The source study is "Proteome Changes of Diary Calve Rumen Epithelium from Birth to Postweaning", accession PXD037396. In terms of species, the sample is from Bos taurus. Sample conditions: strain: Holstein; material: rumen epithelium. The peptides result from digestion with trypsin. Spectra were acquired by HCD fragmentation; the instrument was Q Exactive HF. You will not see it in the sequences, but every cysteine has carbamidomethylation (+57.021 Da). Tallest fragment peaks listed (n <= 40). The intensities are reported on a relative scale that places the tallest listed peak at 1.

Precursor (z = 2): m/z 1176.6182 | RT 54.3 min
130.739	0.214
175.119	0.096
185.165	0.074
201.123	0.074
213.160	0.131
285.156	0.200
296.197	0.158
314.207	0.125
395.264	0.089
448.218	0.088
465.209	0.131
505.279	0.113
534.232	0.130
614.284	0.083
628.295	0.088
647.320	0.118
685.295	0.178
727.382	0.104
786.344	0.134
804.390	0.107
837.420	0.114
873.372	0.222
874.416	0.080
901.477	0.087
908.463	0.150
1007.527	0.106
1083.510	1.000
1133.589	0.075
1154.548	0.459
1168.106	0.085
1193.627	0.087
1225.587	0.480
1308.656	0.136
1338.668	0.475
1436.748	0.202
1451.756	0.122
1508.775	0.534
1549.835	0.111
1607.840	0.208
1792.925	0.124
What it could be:
#1 IVTVNSMVGIIAAPLSTGYCASK, 0.99
PTMs: only the fixed ones; Chemical formula: C103H174N26O32S2; Intensity explained: 67%; Cleavages seen: 13 of 22; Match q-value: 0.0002; Taxon: Bos taurus; Residues the ladder does not order: I1-V2, V4-M7, P14-L15, G18-Y19, C20-K23
Interpreted peaks:
y10: 1083.510
y15: 1508.775
y12: 1225.587
y13: 1338.668
y11: 1154.548
y8: 873.372
y16: 1607.840
y6: 685.295
b3-H2O: 296.197
y7: 786.344
y4: 465.209
b2: 213.160
b3: 314.207
y14: 1451.756
b7-H2O: 727.382
b4-H2O: 395.264
b9: 901.477
parent-NH3++: 1168.106
a2: 185.165
int VT: 201.123